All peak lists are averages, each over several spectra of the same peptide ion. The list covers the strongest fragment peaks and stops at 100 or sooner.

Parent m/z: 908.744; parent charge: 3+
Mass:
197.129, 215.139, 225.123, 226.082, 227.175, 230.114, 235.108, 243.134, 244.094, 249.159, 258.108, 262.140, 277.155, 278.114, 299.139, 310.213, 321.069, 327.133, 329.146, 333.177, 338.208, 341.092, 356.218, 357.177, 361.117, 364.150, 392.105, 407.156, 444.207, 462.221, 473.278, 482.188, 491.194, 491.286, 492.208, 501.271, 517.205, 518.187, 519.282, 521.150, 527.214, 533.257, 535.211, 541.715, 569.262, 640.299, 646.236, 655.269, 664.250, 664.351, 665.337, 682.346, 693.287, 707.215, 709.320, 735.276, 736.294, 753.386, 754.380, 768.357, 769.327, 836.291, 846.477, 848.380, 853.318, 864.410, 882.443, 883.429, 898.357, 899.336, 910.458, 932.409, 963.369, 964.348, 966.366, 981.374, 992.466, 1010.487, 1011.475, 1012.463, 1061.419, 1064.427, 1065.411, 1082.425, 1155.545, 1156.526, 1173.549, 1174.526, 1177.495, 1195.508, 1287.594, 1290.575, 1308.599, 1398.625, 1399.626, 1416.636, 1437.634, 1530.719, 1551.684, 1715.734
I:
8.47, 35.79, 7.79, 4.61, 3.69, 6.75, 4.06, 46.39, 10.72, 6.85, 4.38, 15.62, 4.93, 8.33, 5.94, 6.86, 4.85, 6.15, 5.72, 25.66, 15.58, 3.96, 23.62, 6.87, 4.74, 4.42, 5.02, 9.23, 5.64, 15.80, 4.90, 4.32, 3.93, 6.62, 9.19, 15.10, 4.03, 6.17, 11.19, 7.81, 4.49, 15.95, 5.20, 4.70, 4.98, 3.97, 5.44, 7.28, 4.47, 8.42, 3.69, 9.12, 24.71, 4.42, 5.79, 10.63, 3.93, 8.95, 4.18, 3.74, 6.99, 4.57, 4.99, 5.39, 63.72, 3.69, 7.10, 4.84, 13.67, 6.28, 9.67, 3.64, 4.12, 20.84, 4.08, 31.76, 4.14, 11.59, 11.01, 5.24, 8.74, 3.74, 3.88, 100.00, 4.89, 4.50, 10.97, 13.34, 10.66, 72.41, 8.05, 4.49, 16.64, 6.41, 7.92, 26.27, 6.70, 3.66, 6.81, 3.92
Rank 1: ELLYYAEQYNEILTQC(+57.02)C(+57.02)AEADK
Match probability: 0.99
Lower-ranked matches: -
Modifications: carbamidomethylation on C16 and carbamidomethylation on C17; Chemical formula: C118H178N28O42S2; Explained intensity: 81%; Cleavages seen: 18 of 21; From protein: Albumin (Alb, P07724); Position in protein: 177-198; Order taken from the database: E1-L2, E7-Q8, D21-K22
Peaks accounted for:
215.139,a2
225.123,b2-H2O
226.082,internal NE-H2O
227.175,internal LL
230.114,internal TQ
235.108,internal YA
243.134,b2
244.094,internal NE
249.159,internal LY-CO
258.108,internal EQ
262.140,y2
277.155,internal LY
278.114,internal YN
299.139,internal YY-CO
321.069,internal C(+57.02)C(+57.02)
327.133,internal YY
329.146,internal AEQ
333.177,y3
338.208,b3-H2O
356.218,b3
357.177,internal NEI
361.117,internal C(+57.02)AE
364.150,internal YAE
392.105,internal C(+57.02)C(+57.02)A
407.156,internal YNE
444.207,y4-H2O
462.221,y4
482.188,y8-H2O^2
491.194,y8^2
491.286,a4
492.208,internal YAEQ
501.271,b4-H2O
519.282,b4
521.150,internal C(+57.02)C(+57.02)AE
527.214,internal YYAE
533.257,y5
535.211,internal EQYN
541.715,y9^2
682.346,b5
693.287,y6
753.386,b6
754.380,b6 M+1
836.291,y7-NH3
853.318,y7
864.410,b7-H2O
963.369,y8-H2O
964.348,y8-NH3
981.374,y8
992.466,b8-H2O
1010.487,b8
1011.475,b8 M+1
1012.463,b8 M+2
1065.411,y9-NH3
1082.425,y9
1155.545,b9-H2O
1156.526,b9-NH3
1173.549,b9
1177.495,y10-H2O
1195.508,y10
1287.594,b10
1290.575,y11-H2O
1308.599,y11
1398.625,b11-H2O
1399.626,b11-H2O M+1
1416.636,b11
1437.634,y12
1551.684,y13

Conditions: The sample derives from Mus musculus. The technique used to fragment the peptides was HCD.